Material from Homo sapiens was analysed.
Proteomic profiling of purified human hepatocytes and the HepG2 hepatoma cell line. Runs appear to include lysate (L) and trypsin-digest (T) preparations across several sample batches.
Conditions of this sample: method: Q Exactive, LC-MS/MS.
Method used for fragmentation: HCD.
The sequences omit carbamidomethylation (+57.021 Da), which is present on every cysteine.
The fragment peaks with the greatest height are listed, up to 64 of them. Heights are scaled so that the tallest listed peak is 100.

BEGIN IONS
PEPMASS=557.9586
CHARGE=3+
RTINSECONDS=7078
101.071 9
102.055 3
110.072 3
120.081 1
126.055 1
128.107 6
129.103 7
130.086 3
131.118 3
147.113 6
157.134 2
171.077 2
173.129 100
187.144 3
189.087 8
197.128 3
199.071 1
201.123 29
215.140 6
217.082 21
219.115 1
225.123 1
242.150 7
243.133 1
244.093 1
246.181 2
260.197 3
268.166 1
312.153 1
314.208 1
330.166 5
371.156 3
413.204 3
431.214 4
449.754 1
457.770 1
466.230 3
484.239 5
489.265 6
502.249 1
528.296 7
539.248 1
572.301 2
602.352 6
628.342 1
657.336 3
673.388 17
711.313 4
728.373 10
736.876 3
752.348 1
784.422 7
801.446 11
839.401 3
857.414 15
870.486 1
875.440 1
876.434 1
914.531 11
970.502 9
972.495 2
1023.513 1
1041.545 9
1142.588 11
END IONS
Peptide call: TVSEITAIEAEHMLK, 0.95
Modified residues: none
Formula: C72H122N18O25S
Share of listed intensity explained: 68%
Species: Homo sapiens
Precursor neutral mass: 1670.854 Da
Order taken from the database: T1-V2, S3-E4, H12-M13
Assigned peaks: 173.129 is a2, 201.123 is b2, 217.082 is int SE, 857.414 is y7, 1142.588 is y10, 728.373 is y6, 1041.545 is y9, 970.502 is y8, 189.087 is int SE-CO, 129.103 is y1-H2O, 528.296 is y4, 147.113 is y1, 215.140 is int IT, 330.166 is int SEI, 431.214 is int SEIT, 130.086 is y1-NH3, 197.128 is int IT-H2O, 839.401 is y7-H2O, 110.072 is imm. H, 102.055 is imm. E, 657.336 is y5, 260.197 is y2, 187.144 is int IT-CO, 243.133 is int EI, 199.071 is int SE-H2O, 225.123 is int EI-H2O, 312.153 is int SEI-H2O, 628.342 is y11^2+